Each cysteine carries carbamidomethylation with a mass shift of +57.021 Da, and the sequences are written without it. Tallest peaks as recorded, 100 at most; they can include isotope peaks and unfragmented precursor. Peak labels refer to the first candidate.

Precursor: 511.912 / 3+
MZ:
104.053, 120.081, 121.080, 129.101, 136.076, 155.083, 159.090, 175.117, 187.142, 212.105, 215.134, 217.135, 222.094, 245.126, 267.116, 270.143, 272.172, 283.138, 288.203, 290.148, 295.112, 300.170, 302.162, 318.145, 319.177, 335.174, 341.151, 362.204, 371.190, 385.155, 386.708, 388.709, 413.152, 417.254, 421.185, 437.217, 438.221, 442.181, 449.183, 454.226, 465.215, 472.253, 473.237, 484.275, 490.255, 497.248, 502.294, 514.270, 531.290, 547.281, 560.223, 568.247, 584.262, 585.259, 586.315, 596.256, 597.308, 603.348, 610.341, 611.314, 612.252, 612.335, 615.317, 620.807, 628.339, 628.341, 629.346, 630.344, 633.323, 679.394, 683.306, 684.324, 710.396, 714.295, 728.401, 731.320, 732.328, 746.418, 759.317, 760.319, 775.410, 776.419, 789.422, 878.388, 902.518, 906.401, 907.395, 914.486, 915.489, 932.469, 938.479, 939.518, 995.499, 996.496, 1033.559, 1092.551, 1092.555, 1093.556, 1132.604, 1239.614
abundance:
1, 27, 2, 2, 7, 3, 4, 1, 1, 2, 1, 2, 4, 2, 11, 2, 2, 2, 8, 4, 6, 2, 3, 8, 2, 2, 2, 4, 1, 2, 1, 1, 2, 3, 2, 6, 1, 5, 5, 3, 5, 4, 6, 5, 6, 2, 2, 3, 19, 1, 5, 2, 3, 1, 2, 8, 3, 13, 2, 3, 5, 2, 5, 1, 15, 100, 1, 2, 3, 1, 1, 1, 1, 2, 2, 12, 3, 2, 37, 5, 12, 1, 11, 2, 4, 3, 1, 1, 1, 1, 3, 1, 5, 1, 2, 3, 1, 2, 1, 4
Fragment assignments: 104.053 -> imm M, 120.081 -> imm F, 136.076 -> imm Y, 155.083 -> PG internal, 175.117 -> y1, 212.105 -> PN internal, 267.116 -> a2, 288.203 -> y2, 295.112 -> b2, 318.145 -> PGY internal, 417.254 -> y3, 442.181 -> b3, 465.215 -> YFPG internal, 514.270 -> y4-NH3, 531.290 -> y4, 596.256 -> b5, 610.341 -> y5-H2O, 611.314 -> y5-NH3, 628.341 -> y5, 629.346 -> y5 iso1, 731.320 -> a6, 732.328 -> a6 iso1, 759.317 -> b6, 760.319 -> b6 iso1, 775.410 -> y6, 776.419 -> y6 iso1, 878.388 -> a7, 906.401 -> b7, 938.479 -> y7, 995.499 -> y8, 996.496 -> y8 iso1, 1092.551 -> y9, 1093.556 -> y9 iso1, 1239.614 -> y10
Best match: MYFPGYFPNELR (near certain, 99%)
Calculated mass: 1532.7122 Da; Observed mass: 1532.714 Da

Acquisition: The sample was taken from Sus scrofa domesticus. The study compares the proteome of fresh and frozen-thawed boar spermatozoa taken from the cauda epididymis and from the ejaculate of the same boars, which differ in how well they survive freezing. Four sperm sources (fresh and frozen-thawed, epididymal and ejaculated) were quantified by SWATH with three technical replicates each. Sample conditions: material: spermatozoa. Peptides were generated by digestion with trypsin. Instrument | TripleTOF 5600.